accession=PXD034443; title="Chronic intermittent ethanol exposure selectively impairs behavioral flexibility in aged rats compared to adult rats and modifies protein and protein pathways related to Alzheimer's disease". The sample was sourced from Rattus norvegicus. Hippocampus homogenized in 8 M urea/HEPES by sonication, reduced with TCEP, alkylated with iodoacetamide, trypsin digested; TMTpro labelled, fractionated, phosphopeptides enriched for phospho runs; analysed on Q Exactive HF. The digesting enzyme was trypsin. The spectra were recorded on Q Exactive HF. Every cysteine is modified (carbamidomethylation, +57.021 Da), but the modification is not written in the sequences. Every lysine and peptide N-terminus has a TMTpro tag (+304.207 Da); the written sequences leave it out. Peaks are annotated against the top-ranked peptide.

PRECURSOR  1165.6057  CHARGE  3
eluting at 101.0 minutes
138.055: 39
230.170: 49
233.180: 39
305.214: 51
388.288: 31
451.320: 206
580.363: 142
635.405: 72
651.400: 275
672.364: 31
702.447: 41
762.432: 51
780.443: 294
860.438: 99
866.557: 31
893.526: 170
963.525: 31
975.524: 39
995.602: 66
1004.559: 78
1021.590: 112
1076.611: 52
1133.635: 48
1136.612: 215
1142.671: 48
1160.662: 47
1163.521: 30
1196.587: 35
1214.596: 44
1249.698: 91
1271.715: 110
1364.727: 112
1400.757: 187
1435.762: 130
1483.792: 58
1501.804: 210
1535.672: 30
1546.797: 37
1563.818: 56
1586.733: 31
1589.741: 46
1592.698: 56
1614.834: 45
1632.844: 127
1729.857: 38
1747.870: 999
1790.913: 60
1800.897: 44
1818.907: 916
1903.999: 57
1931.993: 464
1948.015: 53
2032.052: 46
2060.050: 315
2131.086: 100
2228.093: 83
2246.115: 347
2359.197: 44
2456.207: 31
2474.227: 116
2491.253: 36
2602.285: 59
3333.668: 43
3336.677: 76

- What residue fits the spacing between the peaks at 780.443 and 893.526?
  Observed difference: 113.083. Matching residue: leucine or isoleucine (L/I). Residue mass: 113.084.

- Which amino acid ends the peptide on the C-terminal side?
  Lysine [K].

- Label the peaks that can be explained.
  451.32 [y1]; 580.36 [y2]; 651.40 [y3]; 780.44 [y4]; 893.53 [y5]; 1021.59 [y6]; 1136.61 [y7]; 1249.70 [y8]; 1364.73 [y9]; 1435.76 [y10]; 1563.82 [y11]; 866.56 [b2]; 995.60 [b3]; 1142.67 [b4]; 1271.72 [b5]; 1400.76 [b6]; 1501.80 [b7]; 1632.84 [b8]; 1747.87 [b9]; 1818.91 [b10]; 1931.99 [b11]; 2060.05 [b12]; 2131.09 [b13]; 2246.12 [b14]; 2359.20 [b15]; 2474.23 [b16]; 2602.29 [b17]; 762.43 [y4-H2O]; 1004.56 [y6-NH3]; 1546.80 [y11-NH3]; 1483.79 [b7-H2O]; 1614.83 [b8-H2O]; 1729.86 [b9-H2O]; 1800.90 [b10-H2O]; 2228.09 [b14-H2O]; 2456.21 [b16-H2O]; 1790.91 [a10]; 1904.00 [a11]; 2032.05 [a12]; 305.21 [cleaved tag]

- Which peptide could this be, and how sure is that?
  EKEFEETMDALQADIDQLEAEK [0.99]

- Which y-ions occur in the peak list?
  y1, y2, y3, y4, y5, y6, y7, y8, y9, y10 and y11.